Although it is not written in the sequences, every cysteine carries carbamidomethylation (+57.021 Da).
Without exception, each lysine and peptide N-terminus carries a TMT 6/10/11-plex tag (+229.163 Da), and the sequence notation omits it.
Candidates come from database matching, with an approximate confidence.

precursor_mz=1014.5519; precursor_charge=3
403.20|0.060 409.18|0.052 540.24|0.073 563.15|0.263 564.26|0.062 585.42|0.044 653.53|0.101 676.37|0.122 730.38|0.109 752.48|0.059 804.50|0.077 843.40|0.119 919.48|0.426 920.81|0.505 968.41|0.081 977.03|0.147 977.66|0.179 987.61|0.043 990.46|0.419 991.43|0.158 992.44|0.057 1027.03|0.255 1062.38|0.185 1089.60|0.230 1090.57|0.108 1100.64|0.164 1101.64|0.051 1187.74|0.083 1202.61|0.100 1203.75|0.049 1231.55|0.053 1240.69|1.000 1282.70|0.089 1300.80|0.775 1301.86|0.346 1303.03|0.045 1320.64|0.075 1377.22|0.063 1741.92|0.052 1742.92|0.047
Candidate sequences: {"GEGTGVLGSLSLPLSELLVADQLCLDR": "near certain"}
Error: +0.7 ppm
Intensity explained: 88%
Bonds covered: 14 of 26
From protein: Extended synaptotagmin-1 (ESYT1, Q9BSJ8)
Location: 867-893
Species: Homo sapiens
Residues the ladder does not order: G1-V6, G8-S9, P13-L17, L25-R27
Assigned peaks: 403.20 y3; 563.15 y4; 564.26 y4 13C; 676.37 y5; 730.38 b6; 804.50 y6; 843.40 b7; 919.48 y7; 920.81 b17^2; 968.41 b18-H2O^2; 977.03 b18^2; 987.61 b9; 990.46 y8; 991.43 y8 13C; 1027.03 b19^2; 1062.38 b20^2; 1089.60 y9; 1090.57 y9 13C; 1100.64 b10; 1101.64 b10 13C; 1187.74 b11; 1202.61 y10; 1203.75 y10 13C; 1240.69 b23^2; 1282.70 b12-H2O; 1300.80 b12; 1301.86 b12 13C; 1741.92 y15; 1742.92 y15 13C

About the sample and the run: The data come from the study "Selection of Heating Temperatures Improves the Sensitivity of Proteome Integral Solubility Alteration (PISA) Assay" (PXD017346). The sample is from Homo sapiens. Recorded for this sample: material: cell line lysate. Proteins were cut into peptides with trypsin. Setup: Orbitrap Fusion, CID. Fragments were measured at unit resolution, so match them within 0.5 m/z.